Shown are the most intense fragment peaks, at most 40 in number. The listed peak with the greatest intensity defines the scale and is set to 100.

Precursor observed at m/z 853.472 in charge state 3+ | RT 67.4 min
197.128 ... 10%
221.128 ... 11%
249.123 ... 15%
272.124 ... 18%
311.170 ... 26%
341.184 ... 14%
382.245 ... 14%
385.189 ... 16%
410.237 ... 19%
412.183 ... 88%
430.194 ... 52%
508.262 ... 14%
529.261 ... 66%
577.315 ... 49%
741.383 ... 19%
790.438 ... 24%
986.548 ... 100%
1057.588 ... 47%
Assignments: 577.315 -> y5, 790.438 -> y7, 986.548 -> y9, 1057.588 -> y10, 272.124 -> b2, 430.194 -> b4, 529.261 -> b5, 412.183 -> b4-H2O, 197.128 -> internal PV, 221.128 -> internal TF-CO, 249.123 -> internal TF, 311.170 -> internal PVN, 385.189 -> internal PGMV, 410.237 -> internal PVNV
Rank 1: (+43.01)-VETGVLKPGMVVTFAPVNVTTEVK, low, 40%
Observed mass: 2557.394 Da

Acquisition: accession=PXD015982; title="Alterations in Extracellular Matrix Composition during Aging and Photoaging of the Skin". The origin of the sample is Homo sapiens. Sample details: material: skin, forearm (sun-exposed); extract: cellular fraction (NaCl/CHAPS). The sample was digested using trypsin. The peptides were measured on LTQ Orbitrap Velos.